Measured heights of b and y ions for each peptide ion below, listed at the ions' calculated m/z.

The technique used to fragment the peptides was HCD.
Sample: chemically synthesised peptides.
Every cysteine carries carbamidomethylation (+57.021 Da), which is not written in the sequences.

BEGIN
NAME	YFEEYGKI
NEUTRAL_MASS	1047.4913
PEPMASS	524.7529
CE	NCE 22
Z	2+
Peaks
132.102 70 = y1
260.197 30 = y2
311.139 410 = b2
317.218 80 = y3
440.182 80 = b3
443.221 40 = y7++
459.206 30 = b7++
480.282 140 = y4
569.224 60 = b4
609.324 170 = y5
732.288 40 = b5
738.367 999 = y6
789.309 30 = b6
885.435 280 = y7
917.404 60 = b7
END

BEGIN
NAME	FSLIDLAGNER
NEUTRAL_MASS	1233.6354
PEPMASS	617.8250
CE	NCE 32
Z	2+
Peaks
175.119 80 = y1
235.108 230 = b2
304.162 20 = y2
330.177 549 = y6++
348.192 150 = b3
418.204 30 = y3
461.276 20 = b4
475.226 340 = y4
546.263 450 = y5
576.303 20 = b5
659.347 430 = y6
774.374 999 = y7
887.458 470 = y8
1000.542 150 = y9
1087.574 90 = y10
END

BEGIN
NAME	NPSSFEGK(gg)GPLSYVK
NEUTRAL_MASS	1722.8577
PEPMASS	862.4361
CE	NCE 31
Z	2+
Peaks
147.113 190 = y1
212.103 370 = b2
246.181 220 = y2
299.135 70 = b3
386.167 60 = b4
409.245 170 = y3
496.277 290 = y4
662.278 150 = b6
706.413 190 = y6
713.372 100 = y12++
756.888 110 = y13++
763.435 669 = y7
805.415 999 = y14++
961.437 130 = b8
1005.573 110 = y8
1018.459 50 = b9
1062.594 639 = y9
1191.637 340 = y10
1338.705 250 = y11
1425.737 290 = y12
1512.769 110 = y13
END

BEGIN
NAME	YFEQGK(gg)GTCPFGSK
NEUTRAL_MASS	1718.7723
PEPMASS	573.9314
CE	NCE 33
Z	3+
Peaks
147.113 170 = y1
234.145 140 = y2
268.147 50 = y5++
291.166 380 = y3
311.139 290 = b2
348.163 30 = y6++
438.235 180 = y4
440.182 80 = b3
535.287 999 = y5
548.266 80 = y9++
568.240 40 = b4
576.777 60 = y10++
625.262 20 = b5
640.806 20 = y11++
695.318 300 = y6
705.328 40 = y12++
778.862 40 = y13++
796.366 160 = y7
853.387 789 = y8
867.400 20 = b6
1095.525 70 = y9
1152.547 160 = y10
END

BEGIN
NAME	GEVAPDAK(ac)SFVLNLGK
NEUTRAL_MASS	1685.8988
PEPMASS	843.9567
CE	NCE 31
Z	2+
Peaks
147.113 40 = y1
187.071 430 = b2
204.134 200 = y2
286.140 889 = b3
317.218 120 = y3
357.177 160 = b4
431.261 200 = y4
454.230 260 = b5
544.345 240 = y5
559.832 10 = y10++
640.294 30 = b7
643.414 140 = y6
665.872 999 = y12++
701.390 170 = y13++
790.482 130 = y7
810.399 20 = b8
877.514 390 = y8
1047.620 170 = y9
1118.657 170 = y10
1143.568 10 = b11
1233.684 120 = y11
1330.737 759 = y12
1401.774 80 = y13
END

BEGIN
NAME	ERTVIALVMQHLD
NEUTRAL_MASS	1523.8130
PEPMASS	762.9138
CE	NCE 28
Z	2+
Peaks
384.188 437 = y3
441.774 62 = b8++
512.246 125 = y4
639.853 999 = b11++
643.287 187 = y5
670.388 125 = b6
696.395 749 = b12++
698.392 125 = y12++
742.355 62 = y6
783.472 187 = b7
882.541 312 = b8
1013.581 250 = b9
1141.640 624 = b10
END

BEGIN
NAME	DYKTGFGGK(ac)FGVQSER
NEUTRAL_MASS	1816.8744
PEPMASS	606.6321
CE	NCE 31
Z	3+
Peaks
175.119 120 = y1
260.130 10 = y4++
279.098 10 = b2
304.162 40 = y2
391.194 230 = y3
407.193 10 = b3
411.709 50 = y7++
498.743 20 = b9++
508.240 50 = b4
519.252 490 = y4
572.277 40 = b10++
618.321 190 = y5
675.342 999 = y6
712.330 80 = b6
770.399 100 = y14++
822.410 739 = y7
826.373 60 = b8
992.516 20 = y8
996.479 120 = b9
1049.537 10 = y9
1200.568 20 = b11
1299.637 10 = b12
END

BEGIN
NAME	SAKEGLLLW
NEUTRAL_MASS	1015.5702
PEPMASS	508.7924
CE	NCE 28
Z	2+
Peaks
159.076 50 = b2
205.097 999 = y1
287.171 20 = b3
318.181 340 = y2
350.205 40 = b7++
406.747 20 = b8++
416.214 30 = b4
431.265 10 = y3
473.235 10 = b5
586.320 130 = b6
699.404 500 = b7
812.488 450 = b8
858.508 70 = y7
END

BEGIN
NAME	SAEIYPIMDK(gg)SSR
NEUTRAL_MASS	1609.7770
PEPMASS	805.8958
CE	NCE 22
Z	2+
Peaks
159.076 30 = b2
288.119 200 = b3
349.183 10 = y3
401.203 260 = b4
524.266 100 = y8++
564.266 210 = b5
591.321 20 = y4
605.798 180 = y9++
661.319 10 = b6
662.340 50 = y10++
706.348 40 = y5
726.861 60 = y11++
774.403 20 = b7
837.388 60 = y6
905.444 10 = b8
950.472 30 = y7
1047.525 999 = y8
1210.589 310 = y9
1323.673 30 = y10
END

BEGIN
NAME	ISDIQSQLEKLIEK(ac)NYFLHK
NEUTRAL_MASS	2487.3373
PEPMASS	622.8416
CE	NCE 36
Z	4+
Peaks
147.113 310 = y1
201.123 999 = b2
284.172 480 = y2
316.150 470 = b3
397.256 220 = y3
544.324 250 = y4
617.335 80 = y9++
707.388 260 = y5
737.924 130 = y11++
821.430 140 = y6
858.988 280 = y13++
966.533 579 = y15++
991.536 240 = y7
1030.562 320 = y16++
1120.579 490 = y8
1233.663 310 = y9
1255.689 100 = b11
1346.747 150 = y10
END